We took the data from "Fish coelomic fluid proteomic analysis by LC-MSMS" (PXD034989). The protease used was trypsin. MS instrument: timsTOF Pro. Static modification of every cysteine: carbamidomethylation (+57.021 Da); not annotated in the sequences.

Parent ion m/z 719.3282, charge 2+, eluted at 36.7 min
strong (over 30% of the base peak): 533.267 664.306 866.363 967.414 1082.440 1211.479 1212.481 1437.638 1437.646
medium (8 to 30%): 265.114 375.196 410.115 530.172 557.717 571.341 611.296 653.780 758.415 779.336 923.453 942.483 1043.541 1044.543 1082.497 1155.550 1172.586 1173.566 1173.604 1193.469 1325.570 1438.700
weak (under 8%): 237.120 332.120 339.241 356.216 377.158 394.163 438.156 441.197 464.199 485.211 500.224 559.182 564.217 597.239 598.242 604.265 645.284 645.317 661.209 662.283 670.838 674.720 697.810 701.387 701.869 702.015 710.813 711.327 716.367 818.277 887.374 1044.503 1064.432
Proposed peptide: LLEDTSDMSAAER, probability 99%
Formula: C57H96N16O25S; Monoisotopic mass: 1436.6453 Da; Bond coverage: 8 of 12; Precursor neutral mass: 1436.642 Da
Interpreted peaks: 375.196 is y3+, 533.267 is y5+, 664.306 is y6+, 779.336 is y7+, 866.363 is y8+, 967.414 is y9+, 1082.440 is y10+, 1211.479 is y11+, 356.216 is b3+, 1064.432 is y10-H2O+, 1193.469 is y11-H2O+, 597.239 is y11-H2O++, 653.780 is y12-H2O++, 887.374 is b8-H2O+, 710.813 is p-NH3++, 1437.646 is p+, 1212.481 is y11+ isotope